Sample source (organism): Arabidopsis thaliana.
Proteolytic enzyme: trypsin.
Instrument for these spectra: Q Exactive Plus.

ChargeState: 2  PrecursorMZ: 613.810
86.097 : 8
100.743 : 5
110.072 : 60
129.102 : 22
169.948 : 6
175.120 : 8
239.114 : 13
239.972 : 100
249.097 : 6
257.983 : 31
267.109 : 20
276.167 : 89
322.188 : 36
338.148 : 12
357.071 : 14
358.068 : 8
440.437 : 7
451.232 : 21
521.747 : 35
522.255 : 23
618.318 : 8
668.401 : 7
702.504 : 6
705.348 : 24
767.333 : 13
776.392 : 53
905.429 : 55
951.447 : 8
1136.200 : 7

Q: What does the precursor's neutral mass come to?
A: With 1.00728 as the proton mass, (m/z − 1.00728) × 2 = 1225.605 Da.

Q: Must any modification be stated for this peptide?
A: No, none.

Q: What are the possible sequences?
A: {"LAHEASGVADTR": "99%"}

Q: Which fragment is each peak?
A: 175.120 (y1), 276.167 (y2), 618.318 (y6), 705.348 (y7), 776.392 (y8), 905.429 (y9), 521.747 (y10^2), 322.188 (b3), 451.232 (b4), 951.447 (b10), 239.114 (int(HE-CO)), 249.097 (int(HE-H2O)), 267.109 (int(HE)), 338.148 (int(AHE)), 86.097 (L/I immonium), 110.072 (H immonium)